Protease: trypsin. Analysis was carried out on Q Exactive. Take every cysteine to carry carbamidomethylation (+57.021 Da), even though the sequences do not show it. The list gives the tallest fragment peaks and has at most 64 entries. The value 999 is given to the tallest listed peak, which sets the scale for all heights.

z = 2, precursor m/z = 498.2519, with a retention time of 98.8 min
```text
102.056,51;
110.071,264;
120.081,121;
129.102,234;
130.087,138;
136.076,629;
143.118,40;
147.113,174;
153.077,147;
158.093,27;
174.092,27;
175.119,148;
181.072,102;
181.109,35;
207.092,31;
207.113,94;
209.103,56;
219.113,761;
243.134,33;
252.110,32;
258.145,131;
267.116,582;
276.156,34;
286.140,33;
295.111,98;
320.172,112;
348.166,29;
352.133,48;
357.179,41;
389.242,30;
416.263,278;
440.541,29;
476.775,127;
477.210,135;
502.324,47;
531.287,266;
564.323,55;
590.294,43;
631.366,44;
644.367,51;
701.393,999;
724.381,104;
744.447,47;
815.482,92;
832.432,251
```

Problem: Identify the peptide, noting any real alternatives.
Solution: YMGIDALGR
Confidence: almost certain
Could also be: none in contention

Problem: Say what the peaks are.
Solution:
ion	m/z
Imm-Y	136.076
y1-17	158.093
y1	175.119
a2	267.116
int GID	286.140
b2	295.111
b3	352.133
int GIDA	357.179
y4	416.263
y5	531.287
y6	644.367
y7	701.393
y8	832.432

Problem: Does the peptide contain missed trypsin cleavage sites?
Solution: No missed sites.

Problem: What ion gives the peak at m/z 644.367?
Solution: mz=644.367; ion=y6; description=the last 6 residues (IDALGR), charge 1+